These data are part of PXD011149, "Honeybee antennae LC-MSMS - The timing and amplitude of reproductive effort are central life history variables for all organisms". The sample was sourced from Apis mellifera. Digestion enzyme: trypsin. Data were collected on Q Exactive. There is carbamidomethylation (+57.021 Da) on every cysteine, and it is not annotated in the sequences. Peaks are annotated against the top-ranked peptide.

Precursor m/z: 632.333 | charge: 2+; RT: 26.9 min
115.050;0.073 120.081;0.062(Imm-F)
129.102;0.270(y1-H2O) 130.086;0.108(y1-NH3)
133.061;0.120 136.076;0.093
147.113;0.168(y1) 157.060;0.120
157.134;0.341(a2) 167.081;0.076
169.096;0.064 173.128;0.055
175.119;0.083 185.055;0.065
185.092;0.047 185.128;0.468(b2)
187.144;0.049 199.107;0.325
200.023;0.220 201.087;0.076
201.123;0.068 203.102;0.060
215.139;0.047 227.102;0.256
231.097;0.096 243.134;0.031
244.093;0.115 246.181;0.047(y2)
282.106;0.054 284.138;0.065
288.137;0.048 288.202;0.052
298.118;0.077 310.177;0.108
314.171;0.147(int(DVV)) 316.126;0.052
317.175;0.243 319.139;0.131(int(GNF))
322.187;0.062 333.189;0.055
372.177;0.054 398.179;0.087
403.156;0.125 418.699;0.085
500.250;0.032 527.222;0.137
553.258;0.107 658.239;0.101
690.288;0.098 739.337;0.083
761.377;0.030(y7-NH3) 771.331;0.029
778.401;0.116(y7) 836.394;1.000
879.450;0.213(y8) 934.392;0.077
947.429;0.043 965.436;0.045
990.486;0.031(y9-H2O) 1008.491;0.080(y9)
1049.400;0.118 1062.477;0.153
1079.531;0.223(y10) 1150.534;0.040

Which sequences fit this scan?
{"IAAETGNFDVVK": "99%"}
Probable co-eluting peptide: SNPEPWNEYK, charge 2, m/z 632.29; its peaks: y2 at 310.177, y4 at 553.258, y5 at 739.337, y6 at 836.394, y7 at 965.436, y8 at 1062.477